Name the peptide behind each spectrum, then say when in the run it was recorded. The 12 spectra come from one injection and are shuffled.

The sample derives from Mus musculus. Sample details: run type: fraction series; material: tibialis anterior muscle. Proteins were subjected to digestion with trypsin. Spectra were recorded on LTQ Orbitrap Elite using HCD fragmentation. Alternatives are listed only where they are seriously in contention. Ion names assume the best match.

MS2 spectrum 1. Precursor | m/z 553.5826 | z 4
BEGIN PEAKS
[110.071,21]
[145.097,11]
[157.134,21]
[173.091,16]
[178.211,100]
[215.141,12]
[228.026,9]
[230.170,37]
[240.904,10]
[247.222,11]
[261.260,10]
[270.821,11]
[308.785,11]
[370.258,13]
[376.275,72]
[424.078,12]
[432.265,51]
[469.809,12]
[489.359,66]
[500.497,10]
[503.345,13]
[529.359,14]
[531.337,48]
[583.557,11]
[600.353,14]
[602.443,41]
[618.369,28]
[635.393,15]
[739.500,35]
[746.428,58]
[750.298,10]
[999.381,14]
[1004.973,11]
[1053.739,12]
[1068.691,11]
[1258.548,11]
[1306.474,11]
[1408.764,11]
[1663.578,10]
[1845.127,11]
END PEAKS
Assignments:
- y1 +K[TMT6plex], 376.28
- y2 +L, 489.36
- y3 +L, 602.44
- y4 +H, 739.50
- y4 2+, 370.26
- y6 2+ +AQ, 469.81
- b2 +[TMT6plex]-TT, 432.27
- b3 +V, 531.34
- b4 +S, 618.37
- b5 +Q, 746.43
- b4-H2O, 600.35
- a3, 503.35
- int TA-CO, 145.10
- int TA, 173.09
- int IT, 215.14
- immonium H, 110.07
- tag ion, 230.17
Interpretation: [TMT6plex]-TTVSQITAIEAQHLLK[TMT6plex]
Estimated confidence: near certain
Recorded at 68.2 min

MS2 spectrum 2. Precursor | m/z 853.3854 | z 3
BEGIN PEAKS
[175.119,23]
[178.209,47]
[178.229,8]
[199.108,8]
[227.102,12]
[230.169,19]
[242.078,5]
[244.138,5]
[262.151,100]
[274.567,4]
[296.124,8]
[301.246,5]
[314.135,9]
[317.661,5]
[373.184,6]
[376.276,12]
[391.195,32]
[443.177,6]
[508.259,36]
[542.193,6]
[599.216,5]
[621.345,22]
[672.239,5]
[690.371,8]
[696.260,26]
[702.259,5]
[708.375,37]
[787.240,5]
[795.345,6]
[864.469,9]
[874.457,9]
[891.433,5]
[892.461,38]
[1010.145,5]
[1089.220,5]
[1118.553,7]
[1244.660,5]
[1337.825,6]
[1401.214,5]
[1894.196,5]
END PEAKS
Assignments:
- y1 +R, 175.12
- y2 +S, 262.15
- y3 +E, 391.20
- y4 +C[Trioxidation], 542.19
- y5 +G, 599.22
- y6 +P, 696.26
- b2 +[TMT6plex]-YD, 508.26
- b3 +I, 621.35
- b4 +S, 708.38
- b6 +PS, 892.46
- b8 +PE, 1118.55
- y2-H2O, 244.14
- y3-H2O, 373.18
- b4-H2O, 690.37
- b6-H2O, 874.46
- a6, 864.47
- int PE-CO, 199.11
- int PE, 227.10
- int SPE-H2O, 296.12
- int SPE, 314.14
- int PESE, 443.18
- tag ion, 230.17
Interpretation: [TMT6plex]-YDISPSPESEGDSAVVPGC[Trioxidation]ESR
Estimated confidence: very likely
Recorded at 40.9 min

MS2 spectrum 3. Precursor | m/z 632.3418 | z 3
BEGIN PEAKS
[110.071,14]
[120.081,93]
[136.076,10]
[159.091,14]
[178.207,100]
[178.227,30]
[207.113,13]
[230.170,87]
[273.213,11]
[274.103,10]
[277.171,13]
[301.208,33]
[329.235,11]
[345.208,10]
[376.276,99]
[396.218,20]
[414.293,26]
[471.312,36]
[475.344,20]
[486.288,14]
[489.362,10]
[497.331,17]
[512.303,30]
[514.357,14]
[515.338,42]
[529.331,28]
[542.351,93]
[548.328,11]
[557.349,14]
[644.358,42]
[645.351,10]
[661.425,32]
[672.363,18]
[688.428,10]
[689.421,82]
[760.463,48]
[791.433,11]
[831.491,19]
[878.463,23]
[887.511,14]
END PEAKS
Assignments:
- y1 +K[TMT6plex], 376.28
- y2 +H[Oxidation], 529.33
- y3 +D, 644.36
- y4 +F, 791.43
- y4 2+, 396.22
- y5 +S, 878.46
- b1 +[TMT6plex]-A, 301.21
- b2 +I, 414.29
- b3 +G, 471.31
- b4 +A, 542.35
- b5 +F, 689.42
- b6 +A, 760.46
- b7 +A, 831.49
- y2-NH3, 512.30
- a1, 273.21
- a4, 514.36
- a5, 661.43
- int ADS, 274.10
- immonium H, 110.07
- immonium F, 120.08
- tag ion, 230.17
Interpretation: [TMT6plex]-AIGAFAAADSFDH[Oxidation]K[TMT6plex]
Estimated confidence: very likely
Recorded at 60.3 min

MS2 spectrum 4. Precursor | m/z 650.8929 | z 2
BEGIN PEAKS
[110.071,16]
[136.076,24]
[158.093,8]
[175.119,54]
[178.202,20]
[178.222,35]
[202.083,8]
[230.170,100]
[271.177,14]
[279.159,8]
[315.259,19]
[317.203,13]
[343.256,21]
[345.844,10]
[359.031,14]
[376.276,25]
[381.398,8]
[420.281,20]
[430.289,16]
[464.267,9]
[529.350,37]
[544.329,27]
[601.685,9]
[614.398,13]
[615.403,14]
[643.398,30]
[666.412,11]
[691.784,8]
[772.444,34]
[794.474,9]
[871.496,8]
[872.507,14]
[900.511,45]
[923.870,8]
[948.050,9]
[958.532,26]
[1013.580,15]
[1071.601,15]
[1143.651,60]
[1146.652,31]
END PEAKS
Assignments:
- y1 +R, 175.12
- y4 +QLL, 529.35
- y7 +NVE, 871.50
- y8 +S, 958.53
- b1 +[TMT6plex]-L, 343.26
- b2 +S, 430.29
- b3 +N, 544.33
- b4 +V, 643.40
- b5 +E, 772.44
- b6 +Q, 900.51
- b7 +L, 1013.58
- y1-NH3, 158.09
- y2-NH3, 271.18
- a1, 315.26
- a4, 615.40
- a6, 872.51
- int SN, 202.08
- tag ion, 230.17
Interpretation: [TMT6plex]-LSNVEQLLR
Estimated confidence: near certain
Recorded at 62.8 min

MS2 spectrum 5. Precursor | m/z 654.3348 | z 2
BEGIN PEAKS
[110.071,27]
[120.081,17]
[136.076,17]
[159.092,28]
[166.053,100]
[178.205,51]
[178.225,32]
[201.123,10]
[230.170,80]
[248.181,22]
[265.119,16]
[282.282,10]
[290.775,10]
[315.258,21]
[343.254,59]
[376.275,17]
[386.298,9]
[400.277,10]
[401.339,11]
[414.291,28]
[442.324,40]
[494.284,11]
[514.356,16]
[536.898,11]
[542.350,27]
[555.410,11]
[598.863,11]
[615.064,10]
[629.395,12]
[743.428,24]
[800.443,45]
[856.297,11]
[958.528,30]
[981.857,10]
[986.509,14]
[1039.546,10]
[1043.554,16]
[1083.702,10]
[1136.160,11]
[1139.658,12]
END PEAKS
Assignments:
- y1 +M[Oxidation], 166.05
- y2 +V, 265.12
- b1 +[TMT6plex]-L, 343.25
- b2 +A, 414.29
- b3 +Q, 542.35
- b5 +SN, 743.43
- b6 +G, 800.44
- b7 +W, 986.51
- b8 +G, 1043.55
- y2-CH4SO, 201.12
- a1, 315.26
- a2, 386.30
- a3, 514.36
- a7, 958.53
- immonium W, 159.09
- tag ion, 230.17
Interpretation: [TMT6plex]-LAQSNGWGVM[Oxidation]
Estimated confidence: near certain
Recorded at 53.8 min

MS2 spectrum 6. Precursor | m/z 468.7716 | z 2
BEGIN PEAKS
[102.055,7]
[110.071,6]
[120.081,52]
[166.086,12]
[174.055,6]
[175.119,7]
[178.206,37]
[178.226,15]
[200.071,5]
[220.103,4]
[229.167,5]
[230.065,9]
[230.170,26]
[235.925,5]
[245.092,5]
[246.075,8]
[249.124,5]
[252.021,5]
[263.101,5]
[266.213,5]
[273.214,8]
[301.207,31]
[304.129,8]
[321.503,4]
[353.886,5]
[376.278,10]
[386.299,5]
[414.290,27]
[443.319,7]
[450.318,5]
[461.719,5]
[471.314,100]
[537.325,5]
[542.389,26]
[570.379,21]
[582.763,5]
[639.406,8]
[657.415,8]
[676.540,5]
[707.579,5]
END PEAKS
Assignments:
- y1 +F, 166.09
- b1 +[TMT6plex]-A, 301.21
- b2 +L, 414.29
- b3 +G, 471.31
- b4 +V, 570.38
- b5 +S, 657.42
- y2-NH3, 263.10
- b5-H2O, 639.41
- a1, 273.21
- a2, 386.30
- a3, 443.32
- a4, 542.39
- immonium F, 120.08
- tag ion, 230.17
Interpretation: [TMT6plex]-ALGVSNF
Estimated confidence: near certain
Recorded at 47.9 min

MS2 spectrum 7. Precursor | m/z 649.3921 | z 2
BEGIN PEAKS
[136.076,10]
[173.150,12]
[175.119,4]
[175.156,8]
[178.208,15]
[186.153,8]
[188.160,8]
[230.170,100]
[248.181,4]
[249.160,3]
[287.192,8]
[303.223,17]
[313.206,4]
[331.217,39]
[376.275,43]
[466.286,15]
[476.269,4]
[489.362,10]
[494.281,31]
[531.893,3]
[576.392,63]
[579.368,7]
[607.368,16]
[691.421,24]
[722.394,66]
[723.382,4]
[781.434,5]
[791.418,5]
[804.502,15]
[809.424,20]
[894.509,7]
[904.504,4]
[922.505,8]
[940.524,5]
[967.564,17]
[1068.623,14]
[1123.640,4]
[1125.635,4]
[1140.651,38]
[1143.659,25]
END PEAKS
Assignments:
- y1 +K[TMT6plex], 376.28
- y2 +L, 489.36
- y3 +S, 576.39
- y4 +D, 691.42
- y5 +L, 804.50
- y6 +Y, 967.56
- b1 +[TMT6plex]-T, 331.22
- b2 +Y, 494.28
- b3 +L, 607.37
- b4 +D, 722.39
- b5 +S, 809.42
- b6 +L, 922.51
- b2-H2O, 476.27
- b5-H2O, 791.42
- b6-H2O, 904.50
- a1, 303.22
- a2, 466.29
- a3, 579.37
- a5, 781.43
- a6, 894.51
- immonium Y, 136.08
- tag ion, 230.17
Interpretation: [TMT6plex]-TYLDSLK[TMT6plex]
Estimated confidence: near certain
Recorded at 47.2 min

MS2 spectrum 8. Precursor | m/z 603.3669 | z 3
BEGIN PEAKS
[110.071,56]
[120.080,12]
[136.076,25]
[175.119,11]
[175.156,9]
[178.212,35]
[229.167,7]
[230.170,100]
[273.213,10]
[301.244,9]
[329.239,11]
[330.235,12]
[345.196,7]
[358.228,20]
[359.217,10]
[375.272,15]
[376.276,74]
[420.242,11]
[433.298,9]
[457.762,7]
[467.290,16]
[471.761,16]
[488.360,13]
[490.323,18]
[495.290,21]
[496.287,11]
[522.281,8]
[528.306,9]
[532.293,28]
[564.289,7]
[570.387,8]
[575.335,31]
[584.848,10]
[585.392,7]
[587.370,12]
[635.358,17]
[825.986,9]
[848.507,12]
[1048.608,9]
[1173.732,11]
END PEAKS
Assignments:
- y1 +K[TMT6plex], 376.28
- y3 +PP, 570.39
- y7 2+, 490.32
- y9 +PP, 1173.73
- y9 2+, 587.37
- b1 +[TMT6plex]-E, 359.22
- b2 +Y, 522.28
- b3 +L, 635.36
- immonium Y, 136.08
- tag ion, 230.17
Interpretation: [TMT6plex]-EYLPPVGPRPPK[TMT6plex]
Estimated confidence: near certain
Recorded at 46.5 min

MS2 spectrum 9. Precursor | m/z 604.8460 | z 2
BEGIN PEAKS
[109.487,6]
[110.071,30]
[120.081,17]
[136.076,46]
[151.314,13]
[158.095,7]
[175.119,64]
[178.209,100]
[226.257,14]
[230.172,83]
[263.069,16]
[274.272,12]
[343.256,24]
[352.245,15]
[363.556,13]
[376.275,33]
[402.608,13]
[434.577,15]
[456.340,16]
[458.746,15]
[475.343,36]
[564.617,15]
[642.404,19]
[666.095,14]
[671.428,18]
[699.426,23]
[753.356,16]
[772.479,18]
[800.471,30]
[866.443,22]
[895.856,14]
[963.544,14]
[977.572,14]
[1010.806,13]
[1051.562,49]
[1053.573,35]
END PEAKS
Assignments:
- y1 +R, 175.12
- y7, 753.36
- y8 +L, 866.44
- b1 +[TMT6plex]-L, 343.26
- b2 +L, 456.34
- b4 +GE, 642.40
- b5 +G, 699.43
- b6 +T, 800.47
- b7 +Y, 963.54
- y1-NH3, 158.10
- a5, 671.43
- a6, 772.48
- immonium Y, 136.08
- tag ion, 230.17
Interpretation: [TMT6plex]-LLGEGTYAR
Estimated confidence: near certain
Recorded at 38.4 min

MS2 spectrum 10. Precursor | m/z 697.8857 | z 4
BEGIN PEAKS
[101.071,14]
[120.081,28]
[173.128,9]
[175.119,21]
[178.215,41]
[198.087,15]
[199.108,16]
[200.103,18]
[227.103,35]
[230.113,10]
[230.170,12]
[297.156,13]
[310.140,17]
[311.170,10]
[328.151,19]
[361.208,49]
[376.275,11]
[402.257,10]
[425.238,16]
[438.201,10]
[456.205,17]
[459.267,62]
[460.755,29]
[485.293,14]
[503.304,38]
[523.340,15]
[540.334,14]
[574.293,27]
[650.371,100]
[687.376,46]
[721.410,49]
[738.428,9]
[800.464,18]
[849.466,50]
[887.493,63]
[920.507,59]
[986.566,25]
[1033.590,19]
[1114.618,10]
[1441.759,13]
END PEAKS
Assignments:
- y1 +R, 175.12
- y4 +NGL, 459.27
- y5 +D, 574.29
- y6 +L, 687.38
- y7 +I, 800.46
- y8 +S, 887.49
- y9 +V, 986.57
- y10 +Q, 1114.62
- y13 +PET, 1441.76
- b2 +[TMT6plex]-TA, 402.26
- b3 +T, 503.30
- b4 +F, 650.37
- b5 +A, 721.41
- b6 +Q, 849.47
- b7 +A, 920.51
- b8 +L, 1033.59
- b3-H2O, 485.29
- int PE-CO, 199.11
- int AQ, 200.10
- int PE, 227.10
- int TQ, 230.11
- int PET-H2O, 310.14
- int PET, 328.15
- immonium Q, 101.07
- immonium F, 120.08
- tag ion, 230.17
Interpretation: [TMT6plex]-TATFAQALQSVPETQVSILDNGLR
Estimated confidence: very likely
Recorded at 80.8 min

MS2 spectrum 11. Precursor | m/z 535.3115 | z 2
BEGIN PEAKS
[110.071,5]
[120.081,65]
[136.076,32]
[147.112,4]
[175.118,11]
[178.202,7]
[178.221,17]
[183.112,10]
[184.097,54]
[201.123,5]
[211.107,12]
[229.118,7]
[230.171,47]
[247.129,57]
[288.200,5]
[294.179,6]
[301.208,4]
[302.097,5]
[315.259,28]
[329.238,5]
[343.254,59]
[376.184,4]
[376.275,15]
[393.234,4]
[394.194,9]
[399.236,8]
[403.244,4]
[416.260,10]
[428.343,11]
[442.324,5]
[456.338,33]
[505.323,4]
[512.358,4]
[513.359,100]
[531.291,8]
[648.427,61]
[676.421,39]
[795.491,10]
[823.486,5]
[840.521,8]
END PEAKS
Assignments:
- y2 +VE, 247.13
- y3 +F, 394.19
- b1 +[TMT6plex]-I, 343.25
- b2 +I, 456.34
- b3 +G, 513.36
- b4 +Y, 676.42
- b5 +F, 823.49
- y2-H2O, 229.12
- y3-H2O, 376.18
- a1, 315.26
- a2, 428.34
- a4, 648.43
- a5, 795.49
- immonium F, 120.08
- immonium Y, 136.08
- tag ion, 230.17
Interpretation: [TMT6plex]-IIGYFVE
Estimated confidence: very likely
Recorded at 70.1 min

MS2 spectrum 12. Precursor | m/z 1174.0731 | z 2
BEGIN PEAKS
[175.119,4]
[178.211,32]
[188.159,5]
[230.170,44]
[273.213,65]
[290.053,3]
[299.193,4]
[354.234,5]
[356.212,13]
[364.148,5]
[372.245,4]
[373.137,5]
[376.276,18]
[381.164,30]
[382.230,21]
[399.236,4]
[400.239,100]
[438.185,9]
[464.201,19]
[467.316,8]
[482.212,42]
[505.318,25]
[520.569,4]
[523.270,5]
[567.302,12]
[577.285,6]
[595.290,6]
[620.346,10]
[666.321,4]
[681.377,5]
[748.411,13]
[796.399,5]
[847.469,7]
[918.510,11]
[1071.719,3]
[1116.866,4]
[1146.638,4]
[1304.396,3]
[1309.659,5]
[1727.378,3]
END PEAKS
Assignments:
- y1 +K[TMT6plex], 376.28
- y2 +E, 505.32
- y3 +D, 620.35
- y4 +Q, 748.41
- y5 +V, 847.47
- y6 +A, 918.51
- b1 +[TMT6plex]-C[Trioxidation], 381.16
- b2 +T, 482.21
- b3 +L, 595.29
- b2-H2O, 464.20
- b3-H2O, 577.29
- a3, 567.30
- int AYE, 364.15
- int QDE, 373.14
- tag ion, 230.17
Interpretation: [TMT6plex]-C[Trioxidation]TLADDAAYEVAVQDEK[TMT6plex]
Estimated confidence: very likely
Recorded at 56.0 min